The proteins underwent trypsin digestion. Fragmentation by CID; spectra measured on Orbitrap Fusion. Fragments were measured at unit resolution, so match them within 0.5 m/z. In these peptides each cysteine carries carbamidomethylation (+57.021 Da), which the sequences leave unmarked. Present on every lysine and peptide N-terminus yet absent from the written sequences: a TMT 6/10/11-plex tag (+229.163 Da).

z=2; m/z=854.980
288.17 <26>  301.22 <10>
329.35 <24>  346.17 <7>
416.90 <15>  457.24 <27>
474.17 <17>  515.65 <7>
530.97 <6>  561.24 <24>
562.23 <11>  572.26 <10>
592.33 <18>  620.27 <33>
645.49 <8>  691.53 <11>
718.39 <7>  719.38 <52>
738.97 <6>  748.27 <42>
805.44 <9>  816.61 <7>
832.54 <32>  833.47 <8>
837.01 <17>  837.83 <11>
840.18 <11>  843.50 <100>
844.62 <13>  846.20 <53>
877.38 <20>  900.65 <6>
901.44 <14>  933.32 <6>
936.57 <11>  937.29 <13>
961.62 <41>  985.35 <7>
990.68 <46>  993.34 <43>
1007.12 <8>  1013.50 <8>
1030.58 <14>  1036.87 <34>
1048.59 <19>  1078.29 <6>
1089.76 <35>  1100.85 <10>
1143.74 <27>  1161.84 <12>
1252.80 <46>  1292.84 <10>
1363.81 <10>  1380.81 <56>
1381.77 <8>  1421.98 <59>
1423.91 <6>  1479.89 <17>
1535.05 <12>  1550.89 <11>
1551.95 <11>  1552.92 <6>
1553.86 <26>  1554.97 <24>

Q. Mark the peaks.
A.
* 288.17 = y2 +IR
* 748.27 = y6
* 877.38 = y7 +E
* 990.68 = y8 +I
* 1089.76 = y9 +V
* 1252.80 = y10 +Y
* 1380.81 = y11 +Q
* 329.35 = b1 +V
* 457.24 = b2 +Q
* 620.27 = b3 +Y
* 719.38 = b4 +V
* 832.54 = b5 +I
* 961.62 = b6 +E
* 1048.59 = b7 +S
* 1161.84 = b8 +L
* 1292.84 = b9 +M
* 1421.98 = b10 +E
* 1535.05 = b11 +I
* 1363.81 = y11-NH3
* 1030.58 = b7-H2O
* 1143.74 = b8-H2O
* 301.22 = a1
* 592.33 = a3
* 691.53 = a4
* 846.20 = parent-H2O^2+
* 833.47 = b5 isotope
* 1381.77 = y11 isotope

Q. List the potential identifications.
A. VQYVIESLMEIR
Estimated confidence: 99%

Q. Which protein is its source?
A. Palmitoyltransferase (PAPYR_4194, A0ABQ8UQ12), residues 635 to 646.

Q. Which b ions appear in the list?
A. b1, b2, b3, b4, b5, b6, b7, b8, b9, b10 and b11.